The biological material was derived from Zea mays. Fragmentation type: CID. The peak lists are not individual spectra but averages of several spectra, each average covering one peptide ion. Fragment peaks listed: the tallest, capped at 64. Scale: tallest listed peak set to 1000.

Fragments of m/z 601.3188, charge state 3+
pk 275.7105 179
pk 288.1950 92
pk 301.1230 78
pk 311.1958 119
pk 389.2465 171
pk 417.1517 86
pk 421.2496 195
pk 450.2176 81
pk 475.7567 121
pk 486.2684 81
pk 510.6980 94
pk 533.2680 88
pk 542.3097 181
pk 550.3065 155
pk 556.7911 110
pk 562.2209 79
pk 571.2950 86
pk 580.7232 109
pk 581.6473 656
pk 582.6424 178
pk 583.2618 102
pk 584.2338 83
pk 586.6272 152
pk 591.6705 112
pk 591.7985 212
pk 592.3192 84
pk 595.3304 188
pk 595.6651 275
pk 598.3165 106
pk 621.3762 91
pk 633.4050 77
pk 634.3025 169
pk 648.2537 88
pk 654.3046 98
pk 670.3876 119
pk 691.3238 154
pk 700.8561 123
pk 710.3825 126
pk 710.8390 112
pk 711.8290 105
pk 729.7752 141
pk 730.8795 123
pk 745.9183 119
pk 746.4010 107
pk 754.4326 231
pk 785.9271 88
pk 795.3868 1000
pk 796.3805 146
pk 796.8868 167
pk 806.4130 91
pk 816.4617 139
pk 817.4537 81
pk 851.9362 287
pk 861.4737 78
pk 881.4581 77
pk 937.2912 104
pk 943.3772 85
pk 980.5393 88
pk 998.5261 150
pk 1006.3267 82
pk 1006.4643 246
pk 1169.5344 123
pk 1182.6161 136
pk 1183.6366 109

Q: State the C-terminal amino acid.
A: Arginine (R).

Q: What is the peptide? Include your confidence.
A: VLGLLHYDSIGWC[+57.0215]LR (99%)

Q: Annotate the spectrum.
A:
mz,ion
288.1950,y2
421.2496,internal-GLLH
595.3304,prec-H2O³⁺
595.6651,prec-H2O³⁺+i
633.4050,b6
634.3025,y4
691.3238,y5
795.3868,y13²⁺
851.9362,y14²⁺
980.5393,b9-H2O
998.5261,b9
1006.4643,y8
1169.5344,y9

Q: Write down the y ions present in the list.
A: y2, y4, y5, y8, y9, y13 and y14.

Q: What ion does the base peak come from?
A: Ion: y13²⁺. m/z: 795.3868. Corresponds to the last 13 residues (GLLHYDSIGWCLR), charge 2+.

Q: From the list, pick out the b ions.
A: b6 and b9.

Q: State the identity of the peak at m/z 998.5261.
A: mz=998.5261; ion=b9; description=the first 9 residues (VLGLLHYDS), charge 1+